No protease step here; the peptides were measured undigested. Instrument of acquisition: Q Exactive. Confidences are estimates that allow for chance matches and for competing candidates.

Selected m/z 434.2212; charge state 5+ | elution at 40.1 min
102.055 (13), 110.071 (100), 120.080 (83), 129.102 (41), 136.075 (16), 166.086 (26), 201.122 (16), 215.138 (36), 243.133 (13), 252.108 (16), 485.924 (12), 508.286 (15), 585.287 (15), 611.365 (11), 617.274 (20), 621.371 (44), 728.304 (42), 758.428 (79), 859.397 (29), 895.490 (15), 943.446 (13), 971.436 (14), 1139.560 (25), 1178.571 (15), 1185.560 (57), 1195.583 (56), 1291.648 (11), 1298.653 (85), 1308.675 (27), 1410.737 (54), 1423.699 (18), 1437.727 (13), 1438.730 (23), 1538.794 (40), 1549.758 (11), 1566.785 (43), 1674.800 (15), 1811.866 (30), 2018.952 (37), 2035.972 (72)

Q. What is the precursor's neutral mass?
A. By the relation M = (m/z − 1.00728) × 5, M is 2166.070 Da.

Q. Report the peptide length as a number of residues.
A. Residues: 18.

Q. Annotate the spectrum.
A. 166.09 (y1) | 508.29 (y4) | 621.37 (y5) | 758.43 (y6) | 895.49 (y7) | 1195.58 (y10) | 1308.68 (y11) | 1423.70 (y12) | 1674.80 (y14) | 1811.87 (y15) | 243.13 (b2) | 859.40 (b7) | 1178.57 (y10-NH3) | 1291.65 (y11-NH3) | 2035.97 (y17-H2O) | 215.14 (a2) | 252.11 (internal HN) | 102.06 (E immonium) | 110.07 (H immonium) | 120.08 (F immonium)

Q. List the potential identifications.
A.
#1 IELHNHDLGENHHLRVSF, near certain